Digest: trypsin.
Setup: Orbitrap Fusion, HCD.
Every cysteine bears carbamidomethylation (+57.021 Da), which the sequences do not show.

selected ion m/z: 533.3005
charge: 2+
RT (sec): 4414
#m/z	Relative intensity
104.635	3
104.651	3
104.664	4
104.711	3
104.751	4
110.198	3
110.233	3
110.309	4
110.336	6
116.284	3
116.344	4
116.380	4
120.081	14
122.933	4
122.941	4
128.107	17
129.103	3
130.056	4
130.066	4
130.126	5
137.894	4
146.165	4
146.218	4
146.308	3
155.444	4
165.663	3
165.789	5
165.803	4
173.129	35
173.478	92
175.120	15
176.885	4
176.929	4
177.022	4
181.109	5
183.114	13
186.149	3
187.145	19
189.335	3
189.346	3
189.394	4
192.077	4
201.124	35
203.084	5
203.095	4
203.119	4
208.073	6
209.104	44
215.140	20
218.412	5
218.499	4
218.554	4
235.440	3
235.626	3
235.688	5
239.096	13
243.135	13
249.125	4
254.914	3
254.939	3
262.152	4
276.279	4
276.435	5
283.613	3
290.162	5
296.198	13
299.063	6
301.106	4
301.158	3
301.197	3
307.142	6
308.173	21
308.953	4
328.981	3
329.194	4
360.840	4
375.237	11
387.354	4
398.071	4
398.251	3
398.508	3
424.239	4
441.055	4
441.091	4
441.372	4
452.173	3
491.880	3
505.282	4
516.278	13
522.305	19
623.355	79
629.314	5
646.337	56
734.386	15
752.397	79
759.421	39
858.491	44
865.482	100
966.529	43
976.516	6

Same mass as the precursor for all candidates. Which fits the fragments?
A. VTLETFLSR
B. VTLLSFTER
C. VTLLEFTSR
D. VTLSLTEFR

VTLETFLSR, option A. Series b and y, matched ions: 9 for A, 5 for B, 6 for C and 5 for D.

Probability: 0.99
Fragment matches: {"120.081": "imm F", "173.129": "a2+", "175.120": "y1+", "183.114": "b2-H2O+", "187.145": "int TL-CO", "201.124": "b2+", "215.140": "int TL", "243.135": "int LE", "249.125": "int TF", "262.152": "y2+", "296.198": "b3-H2O+", "375.237": "y3+", "424.239": "y7-H2O++", "505.282": "y4-NH3+", "522.305": "y4+", "623.355": "y5+", "734.386": "y6-H2O+", "752.397": "y6+", "865.482": "y7+", "966.529": "y8+"}